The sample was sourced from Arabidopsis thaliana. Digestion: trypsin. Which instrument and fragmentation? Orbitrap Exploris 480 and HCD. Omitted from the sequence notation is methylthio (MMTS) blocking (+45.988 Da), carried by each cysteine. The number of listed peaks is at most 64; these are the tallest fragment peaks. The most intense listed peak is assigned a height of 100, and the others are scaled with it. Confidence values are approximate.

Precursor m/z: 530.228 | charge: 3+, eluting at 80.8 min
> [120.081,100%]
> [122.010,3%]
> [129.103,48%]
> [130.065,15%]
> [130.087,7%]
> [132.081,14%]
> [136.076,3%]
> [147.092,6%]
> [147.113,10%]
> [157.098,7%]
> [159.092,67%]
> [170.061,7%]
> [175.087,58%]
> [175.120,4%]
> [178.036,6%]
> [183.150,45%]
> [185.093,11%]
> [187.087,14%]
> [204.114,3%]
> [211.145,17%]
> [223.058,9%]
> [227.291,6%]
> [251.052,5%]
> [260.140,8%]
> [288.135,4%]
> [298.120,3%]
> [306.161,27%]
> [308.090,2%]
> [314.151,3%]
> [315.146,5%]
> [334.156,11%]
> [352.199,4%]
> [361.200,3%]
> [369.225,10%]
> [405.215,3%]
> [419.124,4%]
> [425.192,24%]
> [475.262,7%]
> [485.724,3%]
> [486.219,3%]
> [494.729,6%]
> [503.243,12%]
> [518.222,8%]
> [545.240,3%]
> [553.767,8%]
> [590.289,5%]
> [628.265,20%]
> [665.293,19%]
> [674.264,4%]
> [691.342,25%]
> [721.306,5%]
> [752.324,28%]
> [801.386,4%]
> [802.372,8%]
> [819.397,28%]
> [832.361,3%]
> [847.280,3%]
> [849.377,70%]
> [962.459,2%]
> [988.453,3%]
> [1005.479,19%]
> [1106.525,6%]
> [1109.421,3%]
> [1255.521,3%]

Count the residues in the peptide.
Peptide length = 12 residues.

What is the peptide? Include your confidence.
* FWCTWQTDRGDK: 99%

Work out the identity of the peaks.
120.081 immonium F, 129.103 y1-18, 130.087 y1-17, 147.113 y1, 159.092 immonium W, 223.058 internal CT-28, 251.052 internal CT, 260.140 internal TW-28, 288.135 internal TW, 306.161 a2, 315.146 internal WQ, 334.156 b2, 475.262 y4, 494.729 y8-17^2, 503.243 y8^2, 553.767 y9^2, 590.289 y5, 628.265 y10^2, 691.342 y6, 721.306 y11^2, 801.386 y7-18, 802.372 y7-17, 819.397 y7, 988.453 y8-17, 1005.479 y8, 1106.525 y9, 1255.521 y10

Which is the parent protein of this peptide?
Oil body-associated protein 2A (OBAP2A, Q941A4), residues 154 to 165 (other genes whose proteins hold it: 1).

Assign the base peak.
You are looking at immonium F at m/z 120.081, which corresponds to the immonium ion of phenylalanine.

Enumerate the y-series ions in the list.
y1, y4, y5, y6, y7, y8, y9, y10 and y11.